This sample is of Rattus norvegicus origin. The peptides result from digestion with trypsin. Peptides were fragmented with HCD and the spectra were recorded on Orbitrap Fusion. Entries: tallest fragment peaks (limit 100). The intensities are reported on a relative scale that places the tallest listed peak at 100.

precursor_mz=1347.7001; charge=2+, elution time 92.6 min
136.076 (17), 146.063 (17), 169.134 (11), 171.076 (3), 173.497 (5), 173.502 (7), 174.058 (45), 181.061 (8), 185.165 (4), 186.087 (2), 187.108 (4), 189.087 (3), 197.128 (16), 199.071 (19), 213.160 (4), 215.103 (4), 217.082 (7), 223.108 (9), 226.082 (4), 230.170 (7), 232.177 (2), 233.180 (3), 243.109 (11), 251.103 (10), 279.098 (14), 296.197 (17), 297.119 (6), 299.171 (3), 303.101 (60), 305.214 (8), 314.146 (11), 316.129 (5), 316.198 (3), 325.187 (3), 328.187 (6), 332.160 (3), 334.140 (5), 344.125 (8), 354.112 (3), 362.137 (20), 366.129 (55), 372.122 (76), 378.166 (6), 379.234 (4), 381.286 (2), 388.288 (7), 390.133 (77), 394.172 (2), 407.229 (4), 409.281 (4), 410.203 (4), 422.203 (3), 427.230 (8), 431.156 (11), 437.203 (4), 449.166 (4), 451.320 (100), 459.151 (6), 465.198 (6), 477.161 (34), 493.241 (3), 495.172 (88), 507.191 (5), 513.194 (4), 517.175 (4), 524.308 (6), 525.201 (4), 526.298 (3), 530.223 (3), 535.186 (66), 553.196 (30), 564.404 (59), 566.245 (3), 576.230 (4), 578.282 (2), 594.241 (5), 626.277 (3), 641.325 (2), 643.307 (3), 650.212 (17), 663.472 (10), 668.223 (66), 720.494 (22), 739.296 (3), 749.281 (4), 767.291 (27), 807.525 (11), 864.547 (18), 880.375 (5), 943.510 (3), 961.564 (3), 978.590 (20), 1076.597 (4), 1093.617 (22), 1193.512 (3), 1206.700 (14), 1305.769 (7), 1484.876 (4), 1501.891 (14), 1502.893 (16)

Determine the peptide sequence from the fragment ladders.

With m/z 1347.7001 and charge 2+, the precursor has a neutral mass of 2693.386 Da.

Stepping through the y ions from the C-terminus, beginning from water plus a proton (19.018):
y1 451.320: +432.302 = K(+304.21)
y2 564.404: +113.084 = L/I
y3 663.472: +99.068 = V
y4 720.494: +57.022 = G
y5 807.525: +87.031 = S
y6 864.547: +57.022 = G
y7 978.590: +114.043 = N
y8 1093.617: +115.027 = D
y9 1206.700: +113.083 = L/I
y10 1305.769: +99.069 = V
y12 1501.891: +196.122 = tentatively P + V, order unknown
Gap from the last y ion to MH+: 1192.50 = a gap that this step does not resolve

Here is the b series, read from the N-terminus and starting from a proton (1.007):
b1 174.058: +173.051 = M with the terminal +42.01
b2 303.101: +129.043 = E
b3 390.133: +87.032 = S
b4 553.196: +163.063 = Y
b5 668.223: +115.027 = D
b6 767.291: +99.068 = V
b7 880.375: +113.084 = L/I
b ion 1193.512: +313.137 = a gap that this step does not resolve

The steps fix [Acetyl]-MESYDVL(313.137 Da)(196.122 Da)VLDNGSGVLK[TMTpro], where a mass stands for residues that they leave open. L is written for L/I.

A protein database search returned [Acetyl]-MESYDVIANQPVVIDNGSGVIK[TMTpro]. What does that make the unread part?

313.137: ANQ, 313.139 by calculation
196.122: PV, 196.121 by calculation
Its calculated mass is 2693.391 Da, and the precursor gives 2693.386.

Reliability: 99%
Peak assignments: y1 = 451.320, internal ESYD = 495.172, b3 = 390.133, b3-H2O = 372.122, b4-H2O = 535.186, b5 = 668.223, b2 = 303.101, y2 = 564.404, internal SYD = 366.129, b1 = 174.058, b4 = 553.196, b6 = 767.291, y4 = 720.494, y8 = 1093.617, a3 = 362.137, y7 = 978.590, internal ES-H2O = 199.071, y6 = 864.547, internal PVV = 296.197, b5-H2O = 650.212, immonium Y = 136.076, a1 = 146.063, y12 iso1 = 1502.893, internal PV = 197.128, y12 = 1501.891, y9 = 1206.700, internal YD = 279.098, internal NQ = 243.109, internal ANQ = 314.146, internal PV-CO = 169.134, y5 = 807.525, internal SY = 251.103, y3 = 663.472, internal SY-CO = 223.108, internal IANQ = 427.230, intact tag = 305.214, y10 = 1305.769, internal ES = 217.082, internal YDV = 378.166, internal SYDV = 465.198, internal DVI = 328.187, internal PVVID = 524.308, b7 = 880.375, internal DV-CO = 187.108, internal PVVI = 409.281, internal DV = 215.103, y8-NH3 = 1076.597, b6-H2O = 749.281, internal VI-CO = 185.165, a4 = 525.201, y12-NH3 = 1484.876, internal VI = 213.160, b10 = 1193.512, internal QPV = 325.187, y7-NH3 = 961.564, internal IAN = 299.171, a6 = 739.296, internal ES-CO = 189.087, internal AN = 186.087